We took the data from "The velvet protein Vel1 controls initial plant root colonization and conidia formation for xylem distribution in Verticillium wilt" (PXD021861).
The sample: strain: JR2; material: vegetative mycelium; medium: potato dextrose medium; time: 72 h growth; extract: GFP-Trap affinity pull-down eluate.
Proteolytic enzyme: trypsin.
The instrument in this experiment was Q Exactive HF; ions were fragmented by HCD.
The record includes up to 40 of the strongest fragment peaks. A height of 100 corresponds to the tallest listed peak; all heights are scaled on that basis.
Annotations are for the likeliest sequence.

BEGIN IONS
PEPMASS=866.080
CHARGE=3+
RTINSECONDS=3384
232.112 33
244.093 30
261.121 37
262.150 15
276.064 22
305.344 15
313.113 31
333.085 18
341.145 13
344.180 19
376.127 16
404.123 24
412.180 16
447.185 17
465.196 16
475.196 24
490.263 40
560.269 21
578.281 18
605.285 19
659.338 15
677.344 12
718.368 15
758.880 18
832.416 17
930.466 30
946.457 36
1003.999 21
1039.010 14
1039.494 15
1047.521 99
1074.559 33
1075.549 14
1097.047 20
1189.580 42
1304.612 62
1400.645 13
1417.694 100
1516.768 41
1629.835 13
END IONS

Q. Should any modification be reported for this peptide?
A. Yes, list carbamidomethylation on C4.

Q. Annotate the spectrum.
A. 244.093 (b3); 262.150 (y2); 276.064 (int DC[Carbamidomethyl]); 333.085 (int GDC[Carbamidomethyl]); 344.180 (int TEL); 376.127 (a4); 404.123 (b4); 465.196 (int SFTE); 490.263 (y4); 605.285 (y5); 718.368 (y6); 758.880 (y13(2+)); 832.416 (y7); 930.466 (y16(2+)); 946.457 (y8); 1003.999 (y17(2+)); 1039.010 (y18-17(2+)); 1047.521 (y18(2+)); 1074.559 (y9); 1097.047 (y19(2+)); 1189.580 (y10); 1304.612 (y11); 1400.645 (y12-17); 1417.694 (y12); 1516.768 (y13); 1629.835 (y14)

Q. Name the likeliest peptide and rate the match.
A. AGDC[Carbamidomethyl]VSFTELVLDDKNNLDEVSR
Assignment confidence: very strong, 99%
Lower-ranked matches: nothing close